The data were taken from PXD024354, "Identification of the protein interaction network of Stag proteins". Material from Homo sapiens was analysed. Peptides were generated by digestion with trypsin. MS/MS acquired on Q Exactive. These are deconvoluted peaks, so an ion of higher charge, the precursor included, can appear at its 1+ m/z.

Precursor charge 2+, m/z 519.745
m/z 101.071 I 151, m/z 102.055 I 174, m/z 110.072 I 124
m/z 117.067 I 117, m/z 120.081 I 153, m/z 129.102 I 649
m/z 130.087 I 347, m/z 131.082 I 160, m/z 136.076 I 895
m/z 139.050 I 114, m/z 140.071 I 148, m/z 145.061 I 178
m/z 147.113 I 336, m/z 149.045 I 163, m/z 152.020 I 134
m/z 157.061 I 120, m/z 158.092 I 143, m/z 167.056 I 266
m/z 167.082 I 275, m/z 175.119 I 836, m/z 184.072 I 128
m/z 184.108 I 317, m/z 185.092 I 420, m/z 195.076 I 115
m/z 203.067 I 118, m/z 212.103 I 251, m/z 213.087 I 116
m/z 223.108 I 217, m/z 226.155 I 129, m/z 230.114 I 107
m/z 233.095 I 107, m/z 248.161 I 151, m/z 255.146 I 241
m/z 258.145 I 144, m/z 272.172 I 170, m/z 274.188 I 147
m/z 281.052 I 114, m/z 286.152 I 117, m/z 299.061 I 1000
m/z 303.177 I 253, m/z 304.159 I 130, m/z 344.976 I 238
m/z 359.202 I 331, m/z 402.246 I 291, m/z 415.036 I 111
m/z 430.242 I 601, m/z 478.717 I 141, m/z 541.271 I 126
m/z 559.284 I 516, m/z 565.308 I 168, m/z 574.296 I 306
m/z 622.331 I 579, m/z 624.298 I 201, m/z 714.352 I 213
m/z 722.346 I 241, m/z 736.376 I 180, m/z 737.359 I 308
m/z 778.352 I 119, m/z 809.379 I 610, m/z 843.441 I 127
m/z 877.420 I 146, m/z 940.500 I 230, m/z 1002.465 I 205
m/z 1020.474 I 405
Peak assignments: y1 +R at 175.12, y2 +P at 272.17, y3 +S at 359.20, y4 +A at 430.24, y5 +E at 559.28, y6 +Y at 722.35, y7 +S at 809.38, b2 +QT at 230.11, y1-17 at 158.09, y2-17 at 255.15, y5-18 at 541.27, b2-18 at 212.10, b2-17 at 213.09, a1 at 101.07, Imm-E at 102.06, Imm-Y at 136.08
Potential peptides: {"QTSYEASPR": "99%"}
Modifications: none
Calculated mass: 1037.4778 Da
Explained intensity: 34%
Cleavages seen: 7 of 8
Protein: E3 ubiquitin-protein ligase RNF169 (RNF169, Q8NCN4)
Residues: 421-429
Taxon: Homo sapiens
Residues the ladder does not order: Q1-T2